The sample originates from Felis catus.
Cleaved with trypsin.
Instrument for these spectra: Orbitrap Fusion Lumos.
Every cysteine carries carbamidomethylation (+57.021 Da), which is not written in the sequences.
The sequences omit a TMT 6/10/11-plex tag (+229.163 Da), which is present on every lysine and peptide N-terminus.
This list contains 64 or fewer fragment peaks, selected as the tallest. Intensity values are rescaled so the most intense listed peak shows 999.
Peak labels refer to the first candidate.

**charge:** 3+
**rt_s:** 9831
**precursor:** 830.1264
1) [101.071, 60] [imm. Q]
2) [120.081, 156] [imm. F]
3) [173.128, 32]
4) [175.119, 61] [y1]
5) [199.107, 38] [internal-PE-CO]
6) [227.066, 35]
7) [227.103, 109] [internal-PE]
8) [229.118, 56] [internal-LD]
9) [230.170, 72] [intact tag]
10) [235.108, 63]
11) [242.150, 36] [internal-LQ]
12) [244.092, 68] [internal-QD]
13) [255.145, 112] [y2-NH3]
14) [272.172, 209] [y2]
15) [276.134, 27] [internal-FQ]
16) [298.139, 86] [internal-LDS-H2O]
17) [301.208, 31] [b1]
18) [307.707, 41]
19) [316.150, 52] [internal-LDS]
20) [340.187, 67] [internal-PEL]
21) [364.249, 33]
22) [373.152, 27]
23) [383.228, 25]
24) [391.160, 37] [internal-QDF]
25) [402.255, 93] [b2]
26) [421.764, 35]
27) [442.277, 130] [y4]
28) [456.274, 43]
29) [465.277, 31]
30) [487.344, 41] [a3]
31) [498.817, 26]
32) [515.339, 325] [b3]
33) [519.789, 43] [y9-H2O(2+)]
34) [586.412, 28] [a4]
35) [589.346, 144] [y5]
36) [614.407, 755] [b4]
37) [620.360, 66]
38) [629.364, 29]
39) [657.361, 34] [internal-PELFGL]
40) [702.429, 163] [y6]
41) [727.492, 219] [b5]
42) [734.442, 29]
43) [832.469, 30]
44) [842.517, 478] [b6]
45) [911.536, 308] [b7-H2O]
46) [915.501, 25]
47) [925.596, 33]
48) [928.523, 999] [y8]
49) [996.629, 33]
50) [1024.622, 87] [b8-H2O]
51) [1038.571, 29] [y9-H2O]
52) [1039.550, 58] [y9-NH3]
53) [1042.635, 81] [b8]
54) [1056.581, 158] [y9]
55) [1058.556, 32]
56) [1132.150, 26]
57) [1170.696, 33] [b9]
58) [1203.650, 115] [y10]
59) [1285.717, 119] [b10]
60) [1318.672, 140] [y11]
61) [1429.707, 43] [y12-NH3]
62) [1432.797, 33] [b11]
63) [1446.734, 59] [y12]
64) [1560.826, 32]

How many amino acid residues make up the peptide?
Number of residues: 20.

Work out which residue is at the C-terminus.
Arginine, i.e. R.

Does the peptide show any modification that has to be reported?
No, there is none to report.

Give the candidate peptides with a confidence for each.
1. ATLVLDSLQDFQPELFGLPR, confident